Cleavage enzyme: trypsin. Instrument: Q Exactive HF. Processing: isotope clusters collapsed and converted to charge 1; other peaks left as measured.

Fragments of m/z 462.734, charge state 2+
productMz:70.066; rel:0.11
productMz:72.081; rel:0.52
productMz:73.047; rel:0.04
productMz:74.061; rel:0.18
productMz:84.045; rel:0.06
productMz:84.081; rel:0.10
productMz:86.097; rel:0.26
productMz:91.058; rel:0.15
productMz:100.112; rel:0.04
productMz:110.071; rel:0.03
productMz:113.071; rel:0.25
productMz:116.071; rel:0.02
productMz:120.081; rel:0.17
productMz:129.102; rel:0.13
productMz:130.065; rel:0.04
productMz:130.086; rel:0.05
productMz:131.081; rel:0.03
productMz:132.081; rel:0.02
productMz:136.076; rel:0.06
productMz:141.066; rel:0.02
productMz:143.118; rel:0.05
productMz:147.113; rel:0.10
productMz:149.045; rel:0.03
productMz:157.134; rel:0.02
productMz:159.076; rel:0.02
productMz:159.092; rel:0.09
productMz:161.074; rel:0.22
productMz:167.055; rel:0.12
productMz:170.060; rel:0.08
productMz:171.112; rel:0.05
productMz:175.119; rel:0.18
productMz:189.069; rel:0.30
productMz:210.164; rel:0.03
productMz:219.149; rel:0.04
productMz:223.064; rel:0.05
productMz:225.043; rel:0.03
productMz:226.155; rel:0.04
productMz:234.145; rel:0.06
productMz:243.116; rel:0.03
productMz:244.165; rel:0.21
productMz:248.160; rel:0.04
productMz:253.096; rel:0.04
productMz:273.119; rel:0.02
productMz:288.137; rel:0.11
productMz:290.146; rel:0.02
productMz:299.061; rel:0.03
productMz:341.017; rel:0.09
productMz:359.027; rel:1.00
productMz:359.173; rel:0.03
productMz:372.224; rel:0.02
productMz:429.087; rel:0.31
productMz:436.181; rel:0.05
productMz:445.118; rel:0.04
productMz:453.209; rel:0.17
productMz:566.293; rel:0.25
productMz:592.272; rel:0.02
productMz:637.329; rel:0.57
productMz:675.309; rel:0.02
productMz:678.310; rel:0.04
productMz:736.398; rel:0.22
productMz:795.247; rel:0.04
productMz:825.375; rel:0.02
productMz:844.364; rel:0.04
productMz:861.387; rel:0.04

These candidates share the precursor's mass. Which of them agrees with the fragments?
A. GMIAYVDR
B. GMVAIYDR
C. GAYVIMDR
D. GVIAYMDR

Option B, GMVAIYDR. Match counts for b and y ions: 4 for A, 9 for B, 2 for C and 2 for D.

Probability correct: 0.99
Fragment matches: {"y1": 175.12, "y2": 290.15, "y3": 453.21, "y4": 566.29, "y5": 637.33, "y6": 736.40, "b2": 189.07, "b3": 288.14, "b4": 359.17, "y2-17": 273.12, "y3-17": 436.18, "a2": 161.07, "internal VA-28": 143.12, "internal VA": 171.11, "imm(V)": 72.08, "imm(L/I)": 86.10, "imm(Y)": 136.08}